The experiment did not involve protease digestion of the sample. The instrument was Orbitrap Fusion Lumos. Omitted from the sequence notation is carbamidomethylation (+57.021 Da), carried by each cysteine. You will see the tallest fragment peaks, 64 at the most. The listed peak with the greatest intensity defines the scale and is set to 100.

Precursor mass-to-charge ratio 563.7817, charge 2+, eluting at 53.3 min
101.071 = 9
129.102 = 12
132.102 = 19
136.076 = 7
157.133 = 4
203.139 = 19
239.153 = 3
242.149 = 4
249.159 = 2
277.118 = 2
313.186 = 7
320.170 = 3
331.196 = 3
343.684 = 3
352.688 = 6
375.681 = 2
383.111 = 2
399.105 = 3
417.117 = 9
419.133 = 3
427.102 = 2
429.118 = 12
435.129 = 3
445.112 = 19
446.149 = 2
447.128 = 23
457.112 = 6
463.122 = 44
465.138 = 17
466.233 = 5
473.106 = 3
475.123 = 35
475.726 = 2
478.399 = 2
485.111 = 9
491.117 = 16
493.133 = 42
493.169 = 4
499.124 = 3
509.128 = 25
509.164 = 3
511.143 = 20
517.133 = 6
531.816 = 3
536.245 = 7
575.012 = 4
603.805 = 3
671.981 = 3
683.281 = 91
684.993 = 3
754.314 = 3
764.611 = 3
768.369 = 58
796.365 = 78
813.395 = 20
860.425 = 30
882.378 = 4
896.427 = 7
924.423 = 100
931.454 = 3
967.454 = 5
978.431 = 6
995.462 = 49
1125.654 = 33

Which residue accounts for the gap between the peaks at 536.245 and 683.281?
The residue mass of methionine (M) with oxidation is 147.035, which matches the gap of 147.036.

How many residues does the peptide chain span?
Peptide length = 9 residues.

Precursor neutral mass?
1125.549 Da, obtained as 2 × (m/z − 1.00728).

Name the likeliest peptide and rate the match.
{"YRTDM(+15.99)IQAL": "99%"}

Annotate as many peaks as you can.
132.102 (y1), 203.139 (y2), 331.196 (y3), 320.170 (b2), 536.245 (b4), 683.281 (b5), 796.365 (b6), 924.423 (b7), 995.462 (b8), 313.186 (y3-18), 860.425 (b7-64), 978.431 (b8-17), 768.369 (a6), 896.427 (a7), 242.149 (int. IQ), 101.071 (imm(Q)), 136.076 (imm(Y))

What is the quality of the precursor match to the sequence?
Calculated m/z 563.7817 implies an error of 0.0 ppm.

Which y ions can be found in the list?
y1, y2 and y3.

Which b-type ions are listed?
b2, b4, b5, b6, b7 and b8.